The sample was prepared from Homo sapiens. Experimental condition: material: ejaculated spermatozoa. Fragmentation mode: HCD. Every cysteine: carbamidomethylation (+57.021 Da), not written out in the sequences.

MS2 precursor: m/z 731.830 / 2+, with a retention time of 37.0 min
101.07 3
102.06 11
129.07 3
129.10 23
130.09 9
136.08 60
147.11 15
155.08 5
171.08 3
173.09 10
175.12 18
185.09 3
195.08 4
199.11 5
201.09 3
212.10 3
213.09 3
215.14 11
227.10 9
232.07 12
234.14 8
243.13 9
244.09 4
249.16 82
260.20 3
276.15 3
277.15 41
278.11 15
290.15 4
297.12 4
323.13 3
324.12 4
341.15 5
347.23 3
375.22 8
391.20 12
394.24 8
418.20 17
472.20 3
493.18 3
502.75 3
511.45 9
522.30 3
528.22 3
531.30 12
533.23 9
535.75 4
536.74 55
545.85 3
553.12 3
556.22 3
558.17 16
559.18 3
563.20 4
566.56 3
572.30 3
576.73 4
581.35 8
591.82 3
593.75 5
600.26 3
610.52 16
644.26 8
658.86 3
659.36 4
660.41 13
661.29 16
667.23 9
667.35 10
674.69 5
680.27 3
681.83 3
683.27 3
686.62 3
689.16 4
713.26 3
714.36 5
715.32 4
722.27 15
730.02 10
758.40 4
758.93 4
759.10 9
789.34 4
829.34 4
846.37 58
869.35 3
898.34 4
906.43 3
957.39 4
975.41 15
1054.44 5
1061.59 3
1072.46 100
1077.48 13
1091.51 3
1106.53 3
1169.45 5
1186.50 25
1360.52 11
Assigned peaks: 101.07 -> Q immonium, 102.06 -> E immonium, 136.08 -> Y immonium, 175.12 -> y1, 199.11 -> int. PE-CO, 212.10 -> int. NP, 227.10 -> int. PE, 244.09 -> int. QD, 249.16 -> a2, 277.15 -> b2, 278.11 -> int. YN, 290.15 -> y2, 323.13 -> int. NPE-H2O, 341.15 -> int. NPE, 391.20 -> b3, 418.20 -> y3, 528.22 -> y9-NH3++, 533.23 -> y4, 536.74 -> y9++, 593.75 -> y10++, 600.26 -> b5-NH3, 644.26 -> y5-NH3, 661.29 -> y5, 789.34 -> y6, 829.34 -> y7-NH3, 846.37 -> y7, 957.39 -> y8-H2O, 975.41 -> y8, 1054.44 -> y9-H2O, 1072.46 -> y9, 1186.50 -> y10
Peptide candidates:
1. LYNPEGQQDQDR 99%
Elemental formula: C60H91N19O24
Calculated monoisotopic mass: 1461.6484 Da
Backbone bonds with an ion: 10 of 11
Protein match: A-kinase anchor protein 4 (AKAP4, Q5JQC9)
Species: Homo sapiens
Precursor neutral mass: 1461.645 Da